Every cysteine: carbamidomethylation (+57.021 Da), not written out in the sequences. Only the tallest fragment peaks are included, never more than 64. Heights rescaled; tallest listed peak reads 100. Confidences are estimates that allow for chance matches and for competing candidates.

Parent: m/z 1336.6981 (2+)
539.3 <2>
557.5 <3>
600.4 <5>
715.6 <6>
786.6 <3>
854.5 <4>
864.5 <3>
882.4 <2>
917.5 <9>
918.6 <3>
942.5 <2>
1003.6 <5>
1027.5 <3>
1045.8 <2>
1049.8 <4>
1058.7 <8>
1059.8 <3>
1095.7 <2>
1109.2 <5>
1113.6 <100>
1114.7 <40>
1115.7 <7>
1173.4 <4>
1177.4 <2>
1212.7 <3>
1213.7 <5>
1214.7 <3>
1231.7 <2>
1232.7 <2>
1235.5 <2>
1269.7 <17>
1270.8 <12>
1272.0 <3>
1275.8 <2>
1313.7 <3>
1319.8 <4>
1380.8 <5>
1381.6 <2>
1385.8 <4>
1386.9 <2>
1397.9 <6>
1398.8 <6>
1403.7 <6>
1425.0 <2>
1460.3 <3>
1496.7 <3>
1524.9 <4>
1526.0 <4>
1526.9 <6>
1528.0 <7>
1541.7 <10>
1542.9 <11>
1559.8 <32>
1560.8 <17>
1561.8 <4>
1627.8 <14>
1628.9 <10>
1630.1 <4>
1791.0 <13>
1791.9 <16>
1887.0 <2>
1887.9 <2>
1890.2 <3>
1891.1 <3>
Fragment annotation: y11 (1113.6), y11 M+1 (1114.7), b14 (1559.8), y13 (1269.7), b14 M+1 (1560.8), y17 M+1 (1791.9), y16 (1627.8), y17 (1791.0), y13 M+1 (1270.8), b14-NH3 (1542.9), y16 M+1 (1628.9), b14-H2O (1541.7), y9 (917.5), y20²⁺ (1058.7), y14 (1397.9), y14 M+1 (1398.8), b12 (1403.7), y15 (1526.9), y7 (715.6), y6 (600.4), y14-NH3 (1380.8), y21²⁺ (1109.2), a8 (854.5), b12-H2O (1385.8), b9-H2O (1027.5), y12 (1212.7), b8-H2O (864.5), y18 M+1 (1891.1), y9 M+1 (918.6), y18 (1890.2), y8 (786.6), b5-H2O (539.3), b17 (1887.0), b8 (882.4), y11-H2O (1095.7), b17 M+1 (1887.9), b12-H2O M+1 (1386.9)
Putative peptide: LDVQTPEVYTEQGVPVMADGVAIIK
Confidence: firm, 99%
Not ruled out: -
Monoisotopic mass: 2671.3779 Da
Explained intensity: 81%
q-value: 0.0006
Protein's organism: Thermaerobacillus caldiproteolyticus
Stretches of unproven order: L1-Q4, P6-E7, P15-V16, G20-K25

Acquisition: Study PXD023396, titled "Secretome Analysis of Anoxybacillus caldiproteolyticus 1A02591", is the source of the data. The sample was prepared from Thermaerobacillus caldiproteolyticus. Conditions of this sample: strain: 1A02591; material: culture supernatant (secretome); medium: casein medium (0.3% casein, 0.2% yeast extract, artificial seawater, pH 7.5); time: 12 h growth at 55°C; extract: TCA/acetone precipitated proteins, trypsin digest; genome: JAEILW000000000. Proteolytic enzyme: trypsin. Data were collected with CID fragmentation on LTQ Orbitrap Elite. Expect fragment mass errors of up to 0.5 m/z.